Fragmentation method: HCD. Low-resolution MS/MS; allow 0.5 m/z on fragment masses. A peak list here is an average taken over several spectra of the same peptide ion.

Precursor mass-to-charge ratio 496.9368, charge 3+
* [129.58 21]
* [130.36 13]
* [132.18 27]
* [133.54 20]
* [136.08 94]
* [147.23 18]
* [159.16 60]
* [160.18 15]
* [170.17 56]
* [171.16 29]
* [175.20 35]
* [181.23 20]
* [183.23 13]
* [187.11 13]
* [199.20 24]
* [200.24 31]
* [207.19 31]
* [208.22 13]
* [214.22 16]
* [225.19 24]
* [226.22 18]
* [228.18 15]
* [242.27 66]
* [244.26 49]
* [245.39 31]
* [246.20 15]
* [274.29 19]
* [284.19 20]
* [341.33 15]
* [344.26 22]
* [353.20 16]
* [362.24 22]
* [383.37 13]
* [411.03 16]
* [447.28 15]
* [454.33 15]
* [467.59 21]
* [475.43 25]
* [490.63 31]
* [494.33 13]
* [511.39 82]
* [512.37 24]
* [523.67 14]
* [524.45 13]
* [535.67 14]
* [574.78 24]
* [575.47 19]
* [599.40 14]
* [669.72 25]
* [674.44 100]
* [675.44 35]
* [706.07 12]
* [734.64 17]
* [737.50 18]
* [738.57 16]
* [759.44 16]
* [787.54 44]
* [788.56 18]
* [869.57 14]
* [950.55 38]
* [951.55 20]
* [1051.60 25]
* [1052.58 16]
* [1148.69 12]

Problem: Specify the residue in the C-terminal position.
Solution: Arginine (R)

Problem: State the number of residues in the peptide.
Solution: It contains 13 residues.

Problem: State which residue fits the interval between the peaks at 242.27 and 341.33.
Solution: Subtraction gives 99.06, which matches the residue mass of valine (V) (99.07).

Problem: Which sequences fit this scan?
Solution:
#1 LQVPTYLYGAAHR | very high, 99%

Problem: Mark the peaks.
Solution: 136.08 -> immonium Y, 175.20 -> y1, 214.22 -> a2, 225.19 -> b2-NH3, 242.27 -> b2, 341.33 -> b3, 383.37 -> y3, 454.33 -> y4, 494.33 -> y5-NH3, 511.39 -> y5, 512.37 -> y5 iso1, 574.78 -> y10^2, 674.44 -> y6, 675.44 -> y6 iso1, 787.54 -> y7, 788.56 -> y7 iso1, 950.55 -> y8, 951.55 -> y8 iso1, 1051.60 -> y9, 1052.58 -> y9 iso1, 1148.69 -> y10

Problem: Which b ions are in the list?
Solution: b2 and b3.